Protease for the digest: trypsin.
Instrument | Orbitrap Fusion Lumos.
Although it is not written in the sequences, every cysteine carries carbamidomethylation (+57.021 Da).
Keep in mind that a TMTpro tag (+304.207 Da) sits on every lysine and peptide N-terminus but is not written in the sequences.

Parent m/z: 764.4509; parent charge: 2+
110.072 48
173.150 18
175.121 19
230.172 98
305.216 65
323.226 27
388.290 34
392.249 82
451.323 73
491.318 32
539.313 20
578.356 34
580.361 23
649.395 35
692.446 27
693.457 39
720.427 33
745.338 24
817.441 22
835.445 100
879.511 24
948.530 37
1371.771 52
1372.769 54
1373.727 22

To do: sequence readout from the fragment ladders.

Charge 2+ and m/z 764.4509 put the neutral mass of the precursor at 1526.887 Da.

y series from the C-terminal end, starting value H2O + H+ (19.018):
y1 451.323: +432.305 = K(+304.21)
y2 580.361: +129.038 = E
y3 693.457: +113.096 = L/I
y5 879.511: +186.054 = a gap, perhaps A + D, or E + G
Difference between MH+ and the last y ion: 648.38 = an unread stretch

b series, read from the N-terminus, starting from a proton (1.007):
b1 392.249: +391.242 = S with the terminal +304.21
b2 491.318: +99.069 = V
b3 578.356: +87.038 = S
b4 649.395: +71.039 = A
b5 720.427: +71.032 = A
b6 835.445: +115.018 = D
b7 948.530: +113.085 = L/I
Interval from the last b ion to the full peptide (MH+ less H2O): 561.35 = a gap, perhaps E + K(+304.21)

This spectrum was matched to SVSAADLEK, which has a computed mass of 1526.880 Da. Telling L from I takes more than these masses.

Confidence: almost certain
Identified fragments:
| m/z | ion |
|---|---|
| 305.216 | intact tag |
| 392.249 | b1 |
| 451.323 | y1 |
| 491.318 | b2 |
| 578.356 | b3 |
| 580.361 | y2 |
| 649.395 | b4 |
| 693.457 | y3 |
| 720.427 | b5 |
| 817.441 | b6-H2O |
| 835.445 | b6 |
| 879.511 | y5 |
| 948.530 | b7 |